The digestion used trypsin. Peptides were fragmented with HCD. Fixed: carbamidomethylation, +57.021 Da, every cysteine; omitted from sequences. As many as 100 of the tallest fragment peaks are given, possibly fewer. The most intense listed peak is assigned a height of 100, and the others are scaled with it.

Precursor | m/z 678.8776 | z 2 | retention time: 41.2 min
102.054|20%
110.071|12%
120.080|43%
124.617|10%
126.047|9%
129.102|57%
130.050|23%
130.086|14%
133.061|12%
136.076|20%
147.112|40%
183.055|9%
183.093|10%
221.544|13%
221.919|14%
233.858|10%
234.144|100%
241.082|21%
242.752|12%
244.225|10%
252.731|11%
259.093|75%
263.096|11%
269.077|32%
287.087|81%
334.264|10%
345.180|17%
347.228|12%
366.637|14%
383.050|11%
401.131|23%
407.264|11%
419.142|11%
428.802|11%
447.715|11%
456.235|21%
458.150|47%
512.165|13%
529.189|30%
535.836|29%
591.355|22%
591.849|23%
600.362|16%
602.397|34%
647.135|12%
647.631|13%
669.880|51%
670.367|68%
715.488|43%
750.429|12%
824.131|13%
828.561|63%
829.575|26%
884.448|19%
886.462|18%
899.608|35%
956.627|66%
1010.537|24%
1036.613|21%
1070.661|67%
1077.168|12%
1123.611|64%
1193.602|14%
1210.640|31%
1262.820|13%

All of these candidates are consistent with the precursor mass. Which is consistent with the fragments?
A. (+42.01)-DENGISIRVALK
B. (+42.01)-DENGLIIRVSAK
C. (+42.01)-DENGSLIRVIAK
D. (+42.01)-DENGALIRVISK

Answer: D
Count the b and y ions that match: 10 for A, 10 for B, 10 for C and 19 for D.

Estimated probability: 0.99
Marked peaks: 102.05 imm E | 129.10 y1-H2O | 130.05 a1 | 130.09 y1-NH3 | 147.11 y1 | 234.14 y2 | 259.09 a2 | 269.08 b2-H2O | 287.09 b2 | 347.23 y3 | 401.13 b3 | 447.72 b8-NH3++ | 456.24 b8++ | 458.15 b4 | 512.17 b5-NH3 | 529.19 b5 | 535.84 y10++ | 591.36 y11-H2O++ | 591.85 y11-NH3++ | 600.36 y11++ | 602.40 y5 | 669.88 p-H2O++ | 670.37 p-NH3++ | 715.49 y6 | 828.56 y7 | 899.61 y8 | 956.63 y9 | 1010.54 b9 | 1070.66 y10 | 1123.61 b10 | 1193.60 b11-NH3 | 1210.64 b11